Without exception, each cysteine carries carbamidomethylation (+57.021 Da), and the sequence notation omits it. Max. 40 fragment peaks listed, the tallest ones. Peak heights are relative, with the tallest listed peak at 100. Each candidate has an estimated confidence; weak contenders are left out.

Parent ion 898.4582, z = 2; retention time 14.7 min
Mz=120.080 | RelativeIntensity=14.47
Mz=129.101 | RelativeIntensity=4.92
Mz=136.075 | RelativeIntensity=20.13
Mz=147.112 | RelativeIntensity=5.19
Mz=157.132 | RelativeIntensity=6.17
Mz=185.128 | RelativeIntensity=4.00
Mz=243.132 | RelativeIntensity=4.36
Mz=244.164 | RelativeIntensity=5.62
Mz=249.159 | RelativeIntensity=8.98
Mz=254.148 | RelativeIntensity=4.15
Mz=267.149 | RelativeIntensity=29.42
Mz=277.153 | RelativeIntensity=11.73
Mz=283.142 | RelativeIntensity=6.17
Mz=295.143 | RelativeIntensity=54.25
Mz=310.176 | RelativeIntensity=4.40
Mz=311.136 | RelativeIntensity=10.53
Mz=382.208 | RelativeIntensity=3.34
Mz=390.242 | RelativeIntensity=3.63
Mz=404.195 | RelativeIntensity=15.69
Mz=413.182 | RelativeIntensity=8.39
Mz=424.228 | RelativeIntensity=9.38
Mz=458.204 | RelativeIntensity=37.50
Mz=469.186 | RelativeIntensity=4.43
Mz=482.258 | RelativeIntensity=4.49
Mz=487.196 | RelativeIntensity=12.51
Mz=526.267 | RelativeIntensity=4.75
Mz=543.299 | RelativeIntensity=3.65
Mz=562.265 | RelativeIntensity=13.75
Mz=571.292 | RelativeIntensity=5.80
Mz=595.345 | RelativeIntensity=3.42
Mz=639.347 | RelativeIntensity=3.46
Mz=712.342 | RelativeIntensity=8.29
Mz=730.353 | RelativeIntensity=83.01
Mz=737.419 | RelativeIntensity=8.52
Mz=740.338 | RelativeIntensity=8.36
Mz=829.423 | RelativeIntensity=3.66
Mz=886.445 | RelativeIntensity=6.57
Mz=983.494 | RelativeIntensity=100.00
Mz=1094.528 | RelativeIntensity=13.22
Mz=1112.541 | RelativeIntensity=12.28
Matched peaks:
y10 983.494
y7 730.353
b2 295.143
b3 458.204
a2 267.149
imm Y 136.075
y3 404.195
imm F 120.080
y5 562.265
y11-H2O 1094.528
int PAGTC 487.196
y11 1112.541
int YL 277.153
int FY 311.136
int YL-CO 249.159
y7-H2O 712.342
y9 886.445
int FY-CO 283.142
b4 571.292
y2 244.164
y1 147.112
y1-H2O 129.101
int LE 243.132
int PGV 254.148
y8 829.423
Peptide call: FFYLLEPGVPAGTCPK, probability 0.99
Elemental formula: C86H126N18O22S
Calculated mass: 1794.9015 Da
Precursor mass error: +0.2 ppm
Cleavages seen: 12 of 15
Order taken from the database: P10-A11, G12-T13

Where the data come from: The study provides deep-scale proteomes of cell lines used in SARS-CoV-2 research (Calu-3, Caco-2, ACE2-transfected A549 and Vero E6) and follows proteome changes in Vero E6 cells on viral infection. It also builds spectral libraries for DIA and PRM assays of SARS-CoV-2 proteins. Proteolysis: trypsin. Data were collected on Orbitrap Fusion Lumos.